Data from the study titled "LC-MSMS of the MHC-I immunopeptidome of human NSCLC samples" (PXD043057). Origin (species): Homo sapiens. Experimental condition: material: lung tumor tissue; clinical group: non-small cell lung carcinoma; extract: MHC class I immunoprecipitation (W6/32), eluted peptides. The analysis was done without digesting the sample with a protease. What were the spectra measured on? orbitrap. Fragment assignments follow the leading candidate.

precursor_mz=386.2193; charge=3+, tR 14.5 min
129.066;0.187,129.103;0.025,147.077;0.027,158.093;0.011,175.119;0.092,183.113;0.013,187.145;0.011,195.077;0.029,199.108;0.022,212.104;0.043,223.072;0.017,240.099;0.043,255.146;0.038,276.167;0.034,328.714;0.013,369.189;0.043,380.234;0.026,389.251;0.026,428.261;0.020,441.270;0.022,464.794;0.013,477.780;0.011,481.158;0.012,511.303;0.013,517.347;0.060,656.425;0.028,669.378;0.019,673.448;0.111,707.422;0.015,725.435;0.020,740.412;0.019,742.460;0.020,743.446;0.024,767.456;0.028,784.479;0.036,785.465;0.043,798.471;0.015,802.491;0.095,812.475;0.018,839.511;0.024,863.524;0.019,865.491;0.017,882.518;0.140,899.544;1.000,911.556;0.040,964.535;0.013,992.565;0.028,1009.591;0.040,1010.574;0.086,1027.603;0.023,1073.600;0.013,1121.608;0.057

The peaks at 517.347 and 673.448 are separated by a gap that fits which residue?
Delta = 156.101; match: arginine (R) (residue mass 156.101).

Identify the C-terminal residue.
It is arginine (R).

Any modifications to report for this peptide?
No modifications to list.

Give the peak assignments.
175.119 → y1
276.167 → y2
389.251 → y3
517.347 → y4
673.448 → y5
802.491 → y6
899.544 → y7
1027.603 → y8
158.093 → y1-NH3
656.425 → y5-NH3
328.714 → y5-NH3²⁺
784.479 → y6-H2O
785.465 → y6-NH3
882.518 → y7-NH3
441.270 → y7-H2O²⁺
1009.591 → y8-H2O
1010.574 → y8-NH3
240.099 → b2-H2O
511.303 → int. PERK
725.435 → int. PERKIT

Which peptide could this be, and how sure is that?
EQPERKITR 0.99